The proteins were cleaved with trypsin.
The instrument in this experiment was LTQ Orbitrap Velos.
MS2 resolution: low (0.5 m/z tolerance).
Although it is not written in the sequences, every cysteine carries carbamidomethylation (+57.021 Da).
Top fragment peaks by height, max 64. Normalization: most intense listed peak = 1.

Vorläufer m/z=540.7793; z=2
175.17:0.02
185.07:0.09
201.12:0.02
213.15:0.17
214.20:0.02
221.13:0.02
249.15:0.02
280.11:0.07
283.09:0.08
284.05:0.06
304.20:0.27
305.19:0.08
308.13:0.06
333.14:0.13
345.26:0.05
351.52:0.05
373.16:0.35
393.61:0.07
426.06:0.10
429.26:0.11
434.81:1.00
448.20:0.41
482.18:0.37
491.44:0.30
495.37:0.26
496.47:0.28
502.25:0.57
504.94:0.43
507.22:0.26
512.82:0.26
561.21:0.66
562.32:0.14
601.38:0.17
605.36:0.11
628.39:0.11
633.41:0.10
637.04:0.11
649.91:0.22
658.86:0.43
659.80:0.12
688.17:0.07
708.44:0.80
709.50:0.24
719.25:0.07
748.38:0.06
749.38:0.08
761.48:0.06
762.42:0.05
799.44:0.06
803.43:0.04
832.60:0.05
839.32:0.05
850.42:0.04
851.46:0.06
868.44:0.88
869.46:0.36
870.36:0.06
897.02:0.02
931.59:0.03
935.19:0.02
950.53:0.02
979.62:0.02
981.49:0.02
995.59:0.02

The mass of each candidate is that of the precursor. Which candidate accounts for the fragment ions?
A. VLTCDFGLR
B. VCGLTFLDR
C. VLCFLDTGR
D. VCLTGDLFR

C, which is VLCFLDTGR.

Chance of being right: 99%
Peak labels: 175.17 = y1, 185.07 = a2, 213.15 = b2, 333.14 = y3, 345.26 = a3, 373.16 = b3, 434.81 = y7^2+, 448.20 = y4, 491.44 = y8^2+, 502.25 = b4-18, 561.21 = y5, 562.32 = y5 13C, 605.36 = a5, 633.41 = b5, 708.44 = y6, 709.50 = y6 13C, 748.38 = b6, 850.42 = y7-18, 851.46 = y7-17, 868.44 = y7, 869.46 = y7 13C, 981.49 = y8